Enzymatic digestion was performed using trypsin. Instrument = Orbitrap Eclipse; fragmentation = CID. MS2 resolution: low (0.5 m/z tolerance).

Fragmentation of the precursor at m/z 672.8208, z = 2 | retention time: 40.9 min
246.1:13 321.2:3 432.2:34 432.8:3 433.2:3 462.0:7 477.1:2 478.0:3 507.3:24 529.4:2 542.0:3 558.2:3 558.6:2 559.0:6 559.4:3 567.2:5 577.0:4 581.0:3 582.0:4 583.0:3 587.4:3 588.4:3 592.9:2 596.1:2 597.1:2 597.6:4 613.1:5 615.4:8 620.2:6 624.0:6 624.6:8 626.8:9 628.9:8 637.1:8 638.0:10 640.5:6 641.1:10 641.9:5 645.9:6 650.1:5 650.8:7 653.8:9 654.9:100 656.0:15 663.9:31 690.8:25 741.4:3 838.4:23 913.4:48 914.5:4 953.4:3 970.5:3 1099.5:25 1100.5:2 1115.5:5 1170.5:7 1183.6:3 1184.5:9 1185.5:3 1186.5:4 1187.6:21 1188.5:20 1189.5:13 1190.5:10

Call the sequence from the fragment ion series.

Precursor at m/z 672.8208 and 2+, hence neutral mass 1343.627 Da.

Series: y; read from: C-terminus; start: water plus a proton (19.018):
y2 246.1: +227.1 = tentatively A + R, or L/I + N, or Q + V, order unknown
y ion 432.2: +186.1 = tentatively W, or A + D, or E + G, or S + V, order unknown
y ion 838.4: +406.2 = a gap, left open
y ion 953.4: +115.0 = D
Intact peptide (MH+) less the final y ion: 391.2 = S with the terminal +304.21

b series, N-terminal end first, starting from the mass of a proton (1.007):
b2 507.3: +506.3 = tentatively A + M, or D + S, or T + T, after taking off the terminal +304.21, order unknown
b4 741.4: +234.1 = tentatively A + Y, or F + S, or H + P, or M(+15.99) + S, order unknown
b6 913.4: +172.0 = tentatively A + T, or D + G, order unknown
b7 970.5: +57.1 = G
b8 1099.5: +129.0 = E
b9 1170.5: +71.0 = A
Remainder from the last b ion to MH+ minus water: 156.1 = R

Sequence with mass gaps: [TMTpro]-SD[234.1][172.0]GEAR.

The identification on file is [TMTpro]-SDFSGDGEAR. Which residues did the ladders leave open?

- FS: calculated 234.100, observed 234.1
- GD: calculated 172.048, observed 172.0
The whole peptide comes to 1343.628 Da, against 1343.627 measured.

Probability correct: 99%
Fragment assignments: 246.1 is y2 | 432.2 is y4 | 507.3 is b2 | 663.9 is parent-H2O 2+ | 741.4 is b4 | 838.4 is y8 | 913.4 is b6 | 914.5 is b6 isotope | 953.4 is y9 | 970.5 is b7 | 1099.5 is b8 | 1100.5 is b8 isotope | 1170.5 is b9